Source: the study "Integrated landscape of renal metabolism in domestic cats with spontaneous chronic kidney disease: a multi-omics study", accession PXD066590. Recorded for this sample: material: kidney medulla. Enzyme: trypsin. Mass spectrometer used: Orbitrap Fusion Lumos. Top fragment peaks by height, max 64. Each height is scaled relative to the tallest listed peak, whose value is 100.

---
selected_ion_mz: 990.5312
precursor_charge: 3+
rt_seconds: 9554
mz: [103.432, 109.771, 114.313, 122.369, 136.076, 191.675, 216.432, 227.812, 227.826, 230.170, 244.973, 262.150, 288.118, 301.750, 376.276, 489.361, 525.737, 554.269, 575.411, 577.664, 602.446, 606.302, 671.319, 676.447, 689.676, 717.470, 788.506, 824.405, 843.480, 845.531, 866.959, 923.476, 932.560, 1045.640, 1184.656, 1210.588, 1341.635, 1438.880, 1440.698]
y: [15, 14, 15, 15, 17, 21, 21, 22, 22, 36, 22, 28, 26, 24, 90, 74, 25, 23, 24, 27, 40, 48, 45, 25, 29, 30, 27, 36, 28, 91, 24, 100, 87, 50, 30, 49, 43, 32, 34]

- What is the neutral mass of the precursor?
  That works out to 2968.572 Da: (m/z − 1.00728) × 3.

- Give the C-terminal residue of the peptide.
  Lysine, written K.

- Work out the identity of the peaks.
  923.476 is b9 | 845.531 is y6 | 376.276 is y1 | 932.560 is y7 | 489.361 is y2 | 1045.640 is y8 | 1210.588 is b12 | 671.319 is b13++ | 1341.635 is b13 | 602.446 is y3 | 824.405 is b8 | 230.170 is tag ion | 1440.698 is b14 | 717.470 is y4 | 788.506 is y5 | 288.118 is internal TGE | 554.269 is b5

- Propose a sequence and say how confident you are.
  HTIMAGNVVTGEMVEELILSGADIIK[+229.1629] [99%]

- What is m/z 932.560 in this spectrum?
  m/z 932.560 is y7: the last 7 residues (SGADIIK), charge 1+.

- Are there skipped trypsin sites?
  There are none.

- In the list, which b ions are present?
  b5, b8, b9, b12, b13 and b14.

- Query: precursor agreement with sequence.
  Calculated m/z 990.5345 implies an error of -3.3 ppm.